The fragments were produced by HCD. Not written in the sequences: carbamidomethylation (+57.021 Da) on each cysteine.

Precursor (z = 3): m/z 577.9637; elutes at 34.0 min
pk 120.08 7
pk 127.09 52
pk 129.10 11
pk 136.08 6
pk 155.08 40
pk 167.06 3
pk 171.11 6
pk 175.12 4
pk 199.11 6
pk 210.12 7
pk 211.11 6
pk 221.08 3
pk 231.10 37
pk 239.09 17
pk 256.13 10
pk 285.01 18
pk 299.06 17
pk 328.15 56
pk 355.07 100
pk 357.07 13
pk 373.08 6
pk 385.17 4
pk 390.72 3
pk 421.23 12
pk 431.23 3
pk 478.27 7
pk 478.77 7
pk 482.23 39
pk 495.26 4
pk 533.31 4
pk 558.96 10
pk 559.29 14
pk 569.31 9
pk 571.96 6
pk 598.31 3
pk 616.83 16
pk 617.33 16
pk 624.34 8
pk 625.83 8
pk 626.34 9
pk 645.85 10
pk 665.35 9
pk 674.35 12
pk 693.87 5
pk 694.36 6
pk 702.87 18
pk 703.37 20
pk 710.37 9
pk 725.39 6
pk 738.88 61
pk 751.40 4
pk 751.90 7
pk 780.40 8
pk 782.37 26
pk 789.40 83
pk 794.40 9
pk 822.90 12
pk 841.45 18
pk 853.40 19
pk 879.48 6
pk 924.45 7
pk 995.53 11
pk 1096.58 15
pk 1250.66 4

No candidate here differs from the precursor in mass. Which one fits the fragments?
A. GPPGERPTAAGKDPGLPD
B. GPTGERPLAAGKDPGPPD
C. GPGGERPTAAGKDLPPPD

Choice B, GPTGERPLAAGKDPGPPD. Totals of matched b and y ions: 4 for A, 19 for B and 6 for C.

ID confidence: near certain, 99%
Peaks accounted for:
127.09,a2
155.08,b2
171.11,internal PT-CO
199.11,internal PT
231.10,y2
256.13,b3
328.15,y3
385.17,y4
431.23,b9-H2O 2+
482.23,y5
495.26,b11-H2O 2+
558.96,y17 3+
559.29,y17 3+ iso1
571.96,precursor-H2O 3+
616.83,b13-H2O 2+
617.33,b13-H2O 2+ iso1
625.83,b13 2+
626.34,b13 2+ iso1
645.85,y13 2+
665.35,b14-H2O 2+
674.35,b14 2+
693.87,b15-H2O 2+
694.36,b15-NH3 2+
702.87,b15 2+
703.37,b15 2+ iso1
710.37,y14 2+
738.88,y15 2+
751.40,b16 2+
780.40,y16-H2O 2+
782.37,y8
789.40,y16 2+
853.40,y9
879.48,b9
924.45,y10
1250.66,b13